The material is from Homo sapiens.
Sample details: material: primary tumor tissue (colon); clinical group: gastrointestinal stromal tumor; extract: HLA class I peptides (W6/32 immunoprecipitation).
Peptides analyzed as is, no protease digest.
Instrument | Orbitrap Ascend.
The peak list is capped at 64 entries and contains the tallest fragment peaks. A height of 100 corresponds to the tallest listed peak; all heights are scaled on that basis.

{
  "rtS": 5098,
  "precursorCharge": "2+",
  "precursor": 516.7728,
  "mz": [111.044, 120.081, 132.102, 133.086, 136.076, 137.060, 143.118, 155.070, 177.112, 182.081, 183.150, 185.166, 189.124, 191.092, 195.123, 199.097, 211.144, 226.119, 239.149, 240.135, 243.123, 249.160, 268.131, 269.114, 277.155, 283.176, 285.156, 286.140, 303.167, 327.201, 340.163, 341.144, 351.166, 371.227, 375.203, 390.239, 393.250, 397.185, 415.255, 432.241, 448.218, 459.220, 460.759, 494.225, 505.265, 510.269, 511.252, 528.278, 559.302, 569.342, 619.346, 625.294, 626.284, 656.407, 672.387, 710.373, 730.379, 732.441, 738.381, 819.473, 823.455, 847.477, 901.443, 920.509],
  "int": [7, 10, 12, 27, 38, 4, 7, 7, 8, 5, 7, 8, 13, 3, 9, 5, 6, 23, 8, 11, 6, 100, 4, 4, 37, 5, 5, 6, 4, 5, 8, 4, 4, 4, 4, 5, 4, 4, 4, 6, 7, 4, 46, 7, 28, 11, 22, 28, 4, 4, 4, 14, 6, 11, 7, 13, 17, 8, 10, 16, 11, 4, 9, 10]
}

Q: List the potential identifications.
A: YIIDPQNGL
P(correct): 0.99

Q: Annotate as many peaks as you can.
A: {"132.102": "y1", "136.076": "Y immonium", "189.124": "y2", "226.119": "PQ internal", "249.160": "a2", "277.155": "b2", "285.156": "y3-H2O", "286.140": "y3-NH3", "303.167": "y3", "340.163": "PQN internal", "341.144": "DPQ internal", "390.239": "b3", "397.185": "PQNG internal", "505.265": "b4", "511.252": "y5-NH3", "528.278": "y5", "625.294": "y6-H2O", "626.284": "y6-NH3", "730.379": "b6", "738.381": "y7-H2O", "901.443": "b8"}

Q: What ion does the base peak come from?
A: At m/z 249.160: a2, corresponding to the first 2 residues (YI), charge 1+, minus CO.

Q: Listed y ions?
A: y1, y2, y3 and y5.